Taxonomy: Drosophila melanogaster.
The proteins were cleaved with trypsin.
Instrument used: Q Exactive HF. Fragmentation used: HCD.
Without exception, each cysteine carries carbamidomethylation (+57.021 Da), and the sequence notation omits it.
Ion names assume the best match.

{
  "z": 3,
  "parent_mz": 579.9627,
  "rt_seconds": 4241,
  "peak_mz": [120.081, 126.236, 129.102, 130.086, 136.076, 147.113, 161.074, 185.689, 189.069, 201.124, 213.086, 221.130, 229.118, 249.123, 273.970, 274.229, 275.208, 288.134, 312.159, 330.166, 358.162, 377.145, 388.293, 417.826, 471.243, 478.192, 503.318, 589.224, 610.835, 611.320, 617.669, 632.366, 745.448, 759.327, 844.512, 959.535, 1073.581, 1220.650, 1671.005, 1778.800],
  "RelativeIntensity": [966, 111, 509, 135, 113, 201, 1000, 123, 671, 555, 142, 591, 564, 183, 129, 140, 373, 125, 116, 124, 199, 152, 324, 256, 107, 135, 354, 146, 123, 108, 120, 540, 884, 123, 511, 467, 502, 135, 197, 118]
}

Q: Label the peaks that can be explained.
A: 147.11 = y1 | 275.21 = y2 | 388.29 = y3 | 503.32 = y4 | 632.37 = y5 | 745.45 = y6 | 844.51 = y7 | 959.54 = y8 | 1073.58 = y9 | 1220.65 = y10 | 610.84 = y10^2+ | 189.07 = b2 | 288.13 = b3 | 129.10 = y1-18 | 130.09 = y1-17 | 161.07 = a2 | 201.12 = internal VE-28 | 221.13 = internal TF-28 | 229.12 = internal VE | 249.12 = internal TF | 330.17 = internal VET | 358.16 = internal LED | 377.15 = internal FND | 471.24 = internal LEDI | 478.19 = internal TFND | 120.08 = F immonium

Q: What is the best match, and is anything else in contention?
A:
1) GMVETFNDVLEDIKK (99%)

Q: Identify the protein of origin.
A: SD19268p (Dmel\CG8778, A1Z934), residues 66 to 80.

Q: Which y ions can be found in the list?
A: y1, y2, y3, y4, y5, y6, y7, y8, y9 and y10.

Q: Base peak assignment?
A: The ion at m/z 161.074 is a2, corresponding to the first 2 residues (GM), charge 1+, minus CO.